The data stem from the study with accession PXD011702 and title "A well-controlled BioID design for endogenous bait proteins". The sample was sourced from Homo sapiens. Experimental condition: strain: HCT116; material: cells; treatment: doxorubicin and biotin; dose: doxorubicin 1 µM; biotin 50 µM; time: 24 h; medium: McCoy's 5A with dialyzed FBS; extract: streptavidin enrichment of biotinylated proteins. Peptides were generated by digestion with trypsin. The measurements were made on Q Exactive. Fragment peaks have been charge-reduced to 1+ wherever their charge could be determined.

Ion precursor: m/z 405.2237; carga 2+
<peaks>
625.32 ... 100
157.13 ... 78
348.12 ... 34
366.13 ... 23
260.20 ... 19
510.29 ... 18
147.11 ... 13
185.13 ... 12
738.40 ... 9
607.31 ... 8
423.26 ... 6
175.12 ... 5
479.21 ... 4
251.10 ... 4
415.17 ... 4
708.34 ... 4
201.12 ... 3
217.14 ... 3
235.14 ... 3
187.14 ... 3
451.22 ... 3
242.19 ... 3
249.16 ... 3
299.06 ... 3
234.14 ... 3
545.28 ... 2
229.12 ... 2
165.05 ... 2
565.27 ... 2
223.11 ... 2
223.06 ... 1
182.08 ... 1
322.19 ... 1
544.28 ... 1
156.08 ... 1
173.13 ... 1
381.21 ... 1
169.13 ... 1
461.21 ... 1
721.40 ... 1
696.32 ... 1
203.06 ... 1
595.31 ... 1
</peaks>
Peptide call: AIDSYIK 99%
Mods: none
Molecular formula: C37H60N8O12
Theoretical neutral mass: 808.4331 Da
Explained intensity: 86%
Bonds covered: 6 of 6
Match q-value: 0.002
Protein match: Clathrin heavy chain 1 (CLTC, Q00610)
Taxon: Homo sapiens
Measured neutral mass: 808.433 Da
Residues the ladder does not order: none
Peak identities:
  147.11 y1
  260.20 y2
  423.26 y3
  510.29 y4
  625.32 y5
  738.40 y6
  185.13 b2
  242.19 y2-18
  607.31 y5-18
  157.13 a2
  201.12 ID-28 internal
  203.06 DS internal
  223.11 SY-28 internal
  229.12 ID internal
  251.10 SY internal
  348.12 DSY-18 internal
  366.13 DSY internal
  479.21 IDSY internal